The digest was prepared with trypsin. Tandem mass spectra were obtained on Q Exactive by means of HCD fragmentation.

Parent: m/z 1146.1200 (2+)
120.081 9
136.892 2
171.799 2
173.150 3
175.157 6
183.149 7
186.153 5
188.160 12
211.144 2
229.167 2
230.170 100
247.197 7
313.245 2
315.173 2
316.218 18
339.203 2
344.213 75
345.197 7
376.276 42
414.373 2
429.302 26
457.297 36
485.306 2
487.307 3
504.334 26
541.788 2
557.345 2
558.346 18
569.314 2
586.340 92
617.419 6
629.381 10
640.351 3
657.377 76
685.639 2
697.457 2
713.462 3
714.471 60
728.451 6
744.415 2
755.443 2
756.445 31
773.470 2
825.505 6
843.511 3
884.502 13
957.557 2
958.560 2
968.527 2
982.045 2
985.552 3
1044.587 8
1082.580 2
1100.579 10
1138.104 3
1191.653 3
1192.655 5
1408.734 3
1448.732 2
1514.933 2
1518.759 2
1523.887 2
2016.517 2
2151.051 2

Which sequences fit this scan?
{"[+229.1629]-NLEAVQTDFSNEPLQK[+229.1629]": "near certain"}

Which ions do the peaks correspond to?
immonium F (120.081) | internal PL-CO (183.149) | internal PL (211.144) | tag ion (230.170) | a1 (316.218) | internal PLQ (339.203) | b1 (344.213) | y1 (376.276) | a2 (429.302) | b2 (457.297) | y2-NH3 (487.307) | y2 (504.334) | a3 (558.346) | b3-NH3 (569.314) | b3 (586.340) | y3 (617.419) | a4 (629.381) | b4-NH3 (640.351) | b4 (657.377) | y4 (714.471) | a5 (728.451) | b5 (756.445) | y5-H2O (825.505) | y5 (843.511) | b6 (884.502) | y6 (957.557) | y6 isotope (958.560) | b7-NH3 (968.527) | b7 (985.552) | y7 (1044.587) | b8 (1100.579) | y8 (1191.653) | b11 (1448.732) | y11-NH3 (1518.759)

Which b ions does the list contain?
b1, b2, b3, b4, b5, b6, b7, b8 and b11.